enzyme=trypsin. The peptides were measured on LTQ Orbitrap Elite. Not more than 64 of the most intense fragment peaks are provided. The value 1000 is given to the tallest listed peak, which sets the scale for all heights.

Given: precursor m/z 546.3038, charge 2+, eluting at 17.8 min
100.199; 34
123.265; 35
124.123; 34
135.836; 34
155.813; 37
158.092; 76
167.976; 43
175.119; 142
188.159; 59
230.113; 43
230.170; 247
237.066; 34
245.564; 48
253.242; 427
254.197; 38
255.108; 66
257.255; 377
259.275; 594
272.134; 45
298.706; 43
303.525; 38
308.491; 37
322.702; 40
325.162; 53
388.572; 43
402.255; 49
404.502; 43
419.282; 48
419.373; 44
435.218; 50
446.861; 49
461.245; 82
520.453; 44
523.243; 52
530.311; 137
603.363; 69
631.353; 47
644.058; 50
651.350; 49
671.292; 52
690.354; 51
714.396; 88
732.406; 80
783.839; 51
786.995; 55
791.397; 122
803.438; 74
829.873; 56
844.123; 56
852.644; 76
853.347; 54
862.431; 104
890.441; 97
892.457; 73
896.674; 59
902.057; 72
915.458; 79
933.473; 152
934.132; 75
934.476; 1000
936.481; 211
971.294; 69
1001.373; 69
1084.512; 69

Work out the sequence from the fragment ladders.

Charge 2+ and m/z 546.3038 put the neutral mass of the precursor at 1090.593 Da.

Reading from the C-terminal end, the y series starts at water plus a proton (19.018):
y1 175.119: +156.101 = R
y(n) 461.245: +286.126 = residues not identified by this step
y(n) 690.354: +229.109 = a gap that may be Q + T (this step gives no order)
y(n) 791.397: +101.043 = T
Remaining mass between the last y ion and MH+: 300.20 = A with the terminal +229.16

Starting from a proton (1.007), the b series reads from the N-terminus:
b2 402.255: +401.248 = a gap that may be A + T, after taking off the terminal +229.16 (this step gives no order)
b3 530.311: +128.056 = Q
b4 631.353: +101.042 = T
b5 732.406: +101.053 = T
b6 803.438: +71.032 = A
Taking water and the last b ion from MH+ leaves 270.15 = a gap that may be N + R (this step gives no order)

b 803.438 plus y 175.119 differs from the neutral mass plus two protons by 114.05 = N

Match: (tmt)-ATQTTANR, calculated mass 1090.593 Da.

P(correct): 99%
Peaks accounted for: 158.092: y1-17 | 175.119: y1 | 230.170: tag ion | 272.134: y2-17 | 402.255: b2 | 461.245: y4 | 530.311: b3 | 603.363: a4 | 631.353: b4 | 690.354: y6 | 714.396: b5-18 | 732.406: b5 | 791.397: y7 | 803.438: b6